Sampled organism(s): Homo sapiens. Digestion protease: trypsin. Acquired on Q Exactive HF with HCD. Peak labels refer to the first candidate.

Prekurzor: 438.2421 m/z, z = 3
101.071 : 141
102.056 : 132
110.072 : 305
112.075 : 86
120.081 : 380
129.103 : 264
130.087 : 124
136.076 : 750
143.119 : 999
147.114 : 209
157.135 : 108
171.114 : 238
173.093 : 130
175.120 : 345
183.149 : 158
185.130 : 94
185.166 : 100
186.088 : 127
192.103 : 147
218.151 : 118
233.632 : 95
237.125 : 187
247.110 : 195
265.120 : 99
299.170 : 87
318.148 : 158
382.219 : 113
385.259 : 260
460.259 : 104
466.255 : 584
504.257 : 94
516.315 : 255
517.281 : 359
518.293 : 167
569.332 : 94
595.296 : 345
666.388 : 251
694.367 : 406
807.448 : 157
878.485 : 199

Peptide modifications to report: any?
The answer is no.

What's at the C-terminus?
That is arginine (R).

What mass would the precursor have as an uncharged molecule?
1311.704 Da, i.e. (m/z − 1.00728) × 3.

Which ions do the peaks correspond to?
175.120 [y1 +R] | 466.255 [y4 +PHG] | 233.632 [y4^2+] | 595.296 [y5 +E] | 694.367 [y6 +V] | 807.448 [y7 +L] | 878.485 [y8 +A] | 171.114 [b2 +AV] | 143.119 [a2] | 157.135 [int(AL-CO)] | 173.093 [int(TA)] | 185.130 [int(AL)] | 237.125 [int(YT-CO)] | 247.110 [int(YT-H2O)] | 265.120 [int(YT)] | 102.056 [imm(E)] | 110.072 [imm(H)] | 136.076 [imm(Y)]

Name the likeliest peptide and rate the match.
AVYTALVEPHGR
Certainty: 0.99

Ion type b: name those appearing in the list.
b2.

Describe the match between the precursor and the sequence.
The error is +8.3 ppm relative to the theoretical m/z of 438.2385.

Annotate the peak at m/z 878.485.
m/z 878.485 is labelled y8, which refers to the last 8 residues (ALVEPHGR), charge 1+.

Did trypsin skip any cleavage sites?
No.